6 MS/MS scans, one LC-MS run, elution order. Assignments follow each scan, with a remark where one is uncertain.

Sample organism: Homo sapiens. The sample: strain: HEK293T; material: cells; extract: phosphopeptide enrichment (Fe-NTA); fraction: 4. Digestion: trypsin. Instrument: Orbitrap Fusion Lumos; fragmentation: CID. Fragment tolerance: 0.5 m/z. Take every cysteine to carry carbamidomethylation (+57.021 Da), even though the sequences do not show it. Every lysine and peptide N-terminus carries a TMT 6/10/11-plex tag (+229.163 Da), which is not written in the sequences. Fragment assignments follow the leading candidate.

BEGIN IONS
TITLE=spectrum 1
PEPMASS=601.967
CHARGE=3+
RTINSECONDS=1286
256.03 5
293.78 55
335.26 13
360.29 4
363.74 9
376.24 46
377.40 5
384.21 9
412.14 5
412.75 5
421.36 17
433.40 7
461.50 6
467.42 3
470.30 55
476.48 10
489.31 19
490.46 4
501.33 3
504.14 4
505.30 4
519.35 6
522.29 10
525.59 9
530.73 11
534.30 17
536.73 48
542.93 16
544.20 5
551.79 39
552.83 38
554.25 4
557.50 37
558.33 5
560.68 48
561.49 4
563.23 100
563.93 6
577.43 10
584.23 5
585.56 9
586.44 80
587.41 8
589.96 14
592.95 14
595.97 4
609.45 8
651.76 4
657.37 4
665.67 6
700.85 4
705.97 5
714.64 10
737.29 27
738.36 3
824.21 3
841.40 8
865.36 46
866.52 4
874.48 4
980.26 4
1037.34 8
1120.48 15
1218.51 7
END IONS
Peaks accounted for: 376.24 = y1 +K | 737.29 = y4 +PS[+79.9663]P | 1037.34 = y7 +GRS | 519.35 = y7++ | 592.95 = y8++ +M[+15.9949] | 384.21 = b5++ | 534.30 = b8++ +GRS | 714.64 = b11++ +PS[+79.9663]P | 363.74 = y5-H3PO4++ | 470.30 = y7-H3PO4++ | 377.40 = y1 13C | 738.36 = y4 13C
Proposed peptide: MSTAM[+15.9949]GRSPS[+79.9663]PK
Confidence: 0.55
Lower-ranked matches: M[+15.9949]STAMGRSPS[+79.9663]PK, probability 0.30; M[+15.9949]STAMGRS[+79.9663]PSPK, probability 0.10
These differ only in where the modification sits.

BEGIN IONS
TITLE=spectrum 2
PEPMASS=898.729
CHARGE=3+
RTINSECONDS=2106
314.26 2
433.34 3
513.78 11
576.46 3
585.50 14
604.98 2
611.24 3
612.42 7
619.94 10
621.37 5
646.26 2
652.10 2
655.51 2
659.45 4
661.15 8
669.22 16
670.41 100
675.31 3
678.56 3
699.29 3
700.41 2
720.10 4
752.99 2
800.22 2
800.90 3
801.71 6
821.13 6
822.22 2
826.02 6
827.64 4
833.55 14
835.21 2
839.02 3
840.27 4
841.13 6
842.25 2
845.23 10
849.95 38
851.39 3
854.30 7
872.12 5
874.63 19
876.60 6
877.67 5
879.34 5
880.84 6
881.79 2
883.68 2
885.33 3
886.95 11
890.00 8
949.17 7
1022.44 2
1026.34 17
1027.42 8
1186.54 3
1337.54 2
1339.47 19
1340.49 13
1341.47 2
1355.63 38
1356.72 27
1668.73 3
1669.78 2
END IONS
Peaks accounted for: 675.31 = y6 | 1026.34 = y9 +PSS[+79.9663] | 513.78 = y9++ | 1339.47 = y12 +PSE | 670.41 = y12++ | 720.10 = y13++ +V | 1022.44 = b7 | 585.50 = b8++ +M[+15.9949] | 1355.63 = b10 +SV | 1668.73 = b13 +PSE | 621.37 = y12-H3PO4++ | 845.23 = y16-H3PO4++ | 1337.54 = b10-H2O | 874.63 = b14-H2O++ | 1027.42 = y9 13C | 1340.49 = y12 13C | 1356.72 = b10 13C | 1669.78 = b13 13C
Proposed peptide: YLAEDSNM[+15.9949]SVPSEPSS[+79.9663]PQSSTR
Confidence: 0.80

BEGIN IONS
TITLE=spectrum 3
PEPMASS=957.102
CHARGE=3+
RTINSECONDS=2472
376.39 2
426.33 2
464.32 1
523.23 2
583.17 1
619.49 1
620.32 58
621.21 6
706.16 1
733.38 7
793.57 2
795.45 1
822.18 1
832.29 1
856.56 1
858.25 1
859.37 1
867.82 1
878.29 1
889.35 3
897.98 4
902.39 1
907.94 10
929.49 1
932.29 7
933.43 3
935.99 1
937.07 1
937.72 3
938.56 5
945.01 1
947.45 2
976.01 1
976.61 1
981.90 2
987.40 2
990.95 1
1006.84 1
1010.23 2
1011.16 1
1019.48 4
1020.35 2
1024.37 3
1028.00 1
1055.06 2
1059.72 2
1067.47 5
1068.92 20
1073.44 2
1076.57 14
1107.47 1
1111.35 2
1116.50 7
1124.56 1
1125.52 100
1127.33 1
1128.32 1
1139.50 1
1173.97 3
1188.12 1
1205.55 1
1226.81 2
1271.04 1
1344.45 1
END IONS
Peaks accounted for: 523.23 = y5 | 620.32 = y6 +P | 733.38 = y7 +I | 889.35 = y9 +GV | 933.43 = b7 | 1019.48 = b17++ | 1068.92 = b18++ +V | 1125.52 = b19++ +I | 938.56 = b15-H2O++ | 981.90 = b16-H2O++ | 1076.57 = b19-H3PO4++ | 1116.50 = b19-H2O++ | 621.21 = y6 13C
Proposed peptide: HAASYSSDS[+79.9663]ENQGSYSGVIPPPPGR
Confidence: 0.25
Lower-ranked matches: HAASYS[+79.9663]SDSENQGSYSGVIPPPPGR, probability 0.20; HAASYSS[+79.9663]DSENQGSYSGVIPPPPGR, probability 0.20; HAASY[+79.9663]SSDSENQGSYSGVIPPPPGR, probability 0.15
These differ only in where the modification sits.

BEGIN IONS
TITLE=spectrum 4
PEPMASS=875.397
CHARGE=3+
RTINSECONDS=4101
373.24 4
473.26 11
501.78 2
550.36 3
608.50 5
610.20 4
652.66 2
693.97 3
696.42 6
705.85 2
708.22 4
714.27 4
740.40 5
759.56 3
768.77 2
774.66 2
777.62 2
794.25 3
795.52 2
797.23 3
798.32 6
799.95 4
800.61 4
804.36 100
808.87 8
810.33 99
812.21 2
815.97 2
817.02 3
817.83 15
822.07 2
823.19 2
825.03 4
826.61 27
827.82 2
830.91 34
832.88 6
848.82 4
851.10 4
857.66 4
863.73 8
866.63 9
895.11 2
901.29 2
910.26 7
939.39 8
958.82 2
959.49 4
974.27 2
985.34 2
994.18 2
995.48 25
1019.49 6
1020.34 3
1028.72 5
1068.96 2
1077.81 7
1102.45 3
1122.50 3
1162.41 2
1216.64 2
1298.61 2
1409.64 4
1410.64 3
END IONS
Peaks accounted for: 373.24 = y3 +PTR | 608.50 = y10++ | 759.56 = b5 | 1122.50 = b8 +SFE | 1409.64 = b11 +SLS | 610.20 = y6-H3PO4 | 910.26 = b15-H3PO4++ | 994.18 = b17-H3PO4++ | 1077.81 = b18-H3PO4++ | 1410.64 = b11 13C
Proposed peptide: LEESASFESLSPSS[+79.9663]RPAS[+79.9663]PTR
Confidence: 0.40
Lower-ranked matches: LEESASFESLSPS[+79.9663]SRPAS[+79.9663]PTR, probability 0.35; LEESASFESLS[+79.9663]PSSRPAS[+79.9663]PTR, probability 0.05
These differ only in where the modification sits.

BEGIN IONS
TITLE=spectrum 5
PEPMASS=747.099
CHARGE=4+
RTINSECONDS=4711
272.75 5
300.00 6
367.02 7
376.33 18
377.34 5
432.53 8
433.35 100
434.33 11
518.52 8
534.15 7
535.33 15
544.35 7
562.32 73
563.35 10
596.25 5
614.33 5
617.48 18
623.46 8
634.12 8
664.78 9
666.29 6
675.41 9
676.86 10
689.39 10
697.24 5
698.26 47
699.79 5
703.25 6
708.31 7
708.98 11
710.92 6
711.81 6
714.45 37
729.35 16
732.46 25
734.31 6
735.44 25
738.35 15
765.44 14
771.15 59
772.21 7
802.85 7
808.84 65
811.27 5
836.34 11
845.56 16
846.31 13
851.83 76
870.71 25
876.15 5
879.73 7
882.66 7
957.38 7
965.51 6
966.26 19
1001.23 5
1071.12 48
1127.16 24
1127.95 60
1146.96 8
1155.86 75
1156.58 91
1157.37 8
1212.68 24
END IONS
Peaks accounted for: 376.33 = y1 +K | 433.35 = y2 +G | 562.32 = y3 +E | 675.41 = y4 +L | 732.46 = y5 +G | 845.56 = y6 +L | 614.33 = y10++ | 664.78 = b10++ | 836.34 = b13++ +NTQ | 966.26 = b16++ +SGD | 1071.12 = b18++ +PL | 1127.95 = b19++ +L | 1155.86 = b20++ +G | 1212.68 = b21++ +L | 544.35 = y3-H2O | 714.45 = y5-H2O | 1146.96 = b20-H2O++ | 377.34 = y1 13C | 434.33 = y2 13C | 563.35 = y3 13C
Proposed peptide: HGSGADSDY[+79.9663]ENTQSGDPLLGLEGK
Confidence: 0.55
Lower-ranked matches: HGSGADS[+79.9663]DYENTQSGDPLLGLEGK, probability 0.20; HGS[+79.9663]GADSDYENTQSGDPLLGLEGK, probability 0.10; HGSGADSDYENT[+79.9663]QSGDPLLGLEGK, probability 0.10
These differ only in where the modification sits.

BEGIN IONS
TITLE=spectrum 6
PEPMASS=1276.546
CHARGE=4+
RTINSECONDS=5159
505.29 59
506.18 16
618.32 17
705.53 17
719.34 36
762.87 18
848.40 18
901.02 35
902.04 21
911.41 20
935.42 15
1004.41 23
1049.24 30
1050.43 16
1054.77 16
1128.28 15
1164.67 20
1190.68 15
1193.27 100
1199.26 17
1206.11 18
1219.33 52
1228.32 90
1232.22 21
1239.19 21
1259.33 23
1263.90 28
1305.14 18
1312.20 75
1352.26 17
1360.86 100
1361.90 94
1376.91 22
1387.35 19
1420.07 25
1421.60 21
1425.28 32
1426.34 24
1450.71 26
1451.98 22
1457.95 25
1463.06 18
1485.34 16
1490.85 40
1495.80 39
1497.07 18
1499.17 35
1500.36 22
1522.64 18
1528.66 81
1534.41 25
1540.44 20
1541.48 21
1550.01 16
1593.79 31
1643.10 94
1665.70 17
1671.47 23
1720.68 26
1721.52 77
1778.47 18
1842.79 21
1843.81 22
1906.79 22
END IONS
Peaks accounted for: 505.29 = y2 +EK | 618.32 = y3 +I | 719.34 = y4 +T | 848.40 = y5 +E | 935.42 = y6 +S | 1164.67 = y8 +DN | 1128.28 = y18++ | 705.53 = b8++ | 762.87 = b9++ +D | 901.02 = b11++ +FE | 1360.86 = b18++ | 1425.28 = b19++ +E | 1720.68 = b25++ | 1528.66 = b22-H3PO4++ | 1049.24 = y7 or b13++ | 1671.47 = b25-H3PO4++ or b10 | 506.18 = y2 13C
Proposed peptide: NVSYKEDDDFET[+79.9663]DS[+79.9663]DDLIEM[+15.9949]TGEGVDEQQDNSETIEK
Confidence: 0.45
Lower-ranked matches: NVSYKEDDDFETDS[+79.9663]DDLIEM[+15.9949]T[+79.9663]GEGVDEQQDNSETIEK, probability 0.25; NVSYKEDDDFET[+79.9663]DSDDLIEM[+15.9949]T[+79.9663]GEGVDEQQDNSETIEK, probability 0.10; NVS[+79.9663]YKEDDDFETDS[+79.9663]DDLIEM[+15.9949]TGEGVDEQQDNSETIEK, probability 0.05
These differ only in where the modification sits.